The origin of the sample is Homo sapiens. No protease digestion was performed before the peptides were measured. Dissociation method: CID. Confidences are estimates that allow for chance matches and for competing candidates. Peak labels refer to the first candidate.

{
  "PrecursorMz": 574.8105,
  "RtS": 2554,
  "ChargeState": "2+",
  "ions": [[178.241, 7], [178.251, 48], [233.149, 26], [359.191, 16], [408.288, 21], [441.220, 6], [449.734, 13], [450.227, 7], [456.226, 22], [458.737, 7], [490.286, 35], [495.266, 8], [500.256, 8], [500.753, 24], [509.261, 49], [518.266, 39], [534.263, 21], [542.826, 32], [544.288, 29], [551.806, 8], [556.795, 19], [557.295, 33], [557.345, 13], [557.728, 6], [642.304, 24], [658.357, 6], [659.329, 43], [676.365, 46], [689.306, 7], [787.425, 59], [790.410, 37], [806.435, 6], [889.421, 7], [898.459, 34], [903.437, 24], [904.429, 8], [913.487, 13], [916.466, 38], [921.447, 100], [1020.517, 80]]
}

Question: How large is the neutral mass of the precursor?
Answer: The m/z less the proton mass (1.00728), all multiplied by 2, is 1147.606 Da.

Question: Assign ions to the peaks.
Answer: y2 at 233.149 | y4 at 490.286 | y5 at 676.365 | y6 at 790.410 | y7 at 921.447 | y8 at 1020.517 | b5 at 659.329 | b6 at 787.425 | b7 at 916.466 | b7++ at 458.737 | b8++ at 509.261 | y5-H2O at 658.357 | y7-H2O at 903.437 | y7-NH3 at 904.429 | b4-NH3 at 456.226 | b5-NH3 at 642.304 | b7-H2O at 898.459 | b7-H2O++ at 449.734 | b7-NH3++ at 450.227 | b8-H2O++ at 500.256 | b8-NH3++ at 500.753 | internal KET at 359.191

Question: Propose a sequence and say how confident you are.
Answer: KVMNWKETL
How sure: 0.99

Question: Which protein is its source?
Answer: Serine/threonine-protein kinase 38 (STK38, Q15208), residues 333 to 341; the same sequence is also encoded elsewhere (other genes: 1).

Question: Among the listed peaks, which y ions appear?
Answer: y2, y4, y5, y6, y7 and y8.